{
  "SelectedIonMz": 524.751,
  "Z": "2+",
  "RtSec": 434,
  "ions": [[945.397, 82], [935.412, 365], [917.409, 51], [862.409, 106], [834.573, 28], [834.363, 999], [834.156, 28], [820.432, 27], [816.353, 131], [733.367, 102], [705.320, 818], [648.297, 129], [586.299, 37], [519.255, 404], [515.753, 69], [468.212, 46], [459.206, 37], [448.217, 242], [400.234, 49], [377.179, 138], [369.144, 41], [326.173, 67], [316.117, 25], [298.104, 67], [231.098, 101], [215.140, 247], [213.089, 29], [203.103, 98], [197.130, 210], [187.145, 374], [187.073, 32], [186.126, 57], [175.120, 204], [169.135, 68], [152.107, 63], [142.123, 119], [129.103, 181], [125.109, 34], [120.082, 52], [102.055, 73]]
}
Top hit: LTEGEAASDR
Conf.: 99%
Modified residues: none
Monoisotopic mass: 1047.4833 Da
From protein: DNA polymerase III subunit gamma/tau (dnaX, A0A4P6HKX7)
Location: 614-623
Observed mass: 1047.487 Da
Residues the ladder does not order: S8-D9
Ions assigned: 834.363 (y8), 705.320 (y7), 519.255 (y5), 187.145 (a2), 935.412 (y9), 215.140 (b2), 448.217 (y4), 197.130 (b2-H2O), 175.120 (y1), 377.179 (y3), 816.353 (y8-H2O), 648.297 (y6), 231.098 (internal TE), 203.103 (internal TE-CO), 102.055 (immonium E), 326.173 (b3-H2O), 298.104 (internal EGE-H2O), 917.409 (y9-H2O), 468.212 (y9^2+), 459.206 (y9-H2O^2+), 187.073 (internal EG), 213.089 (internal TE-H2O), 316.117 (internal EGE)

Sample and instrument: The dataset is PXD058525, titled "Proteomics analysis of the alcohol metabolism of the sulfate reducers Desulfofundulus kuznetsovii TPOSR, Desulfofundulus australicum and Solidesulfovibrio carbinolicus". Proteins were proteolysed with trypsin. Fragment spectra were generated by HCD and measured on Orbitrap Exploris 480.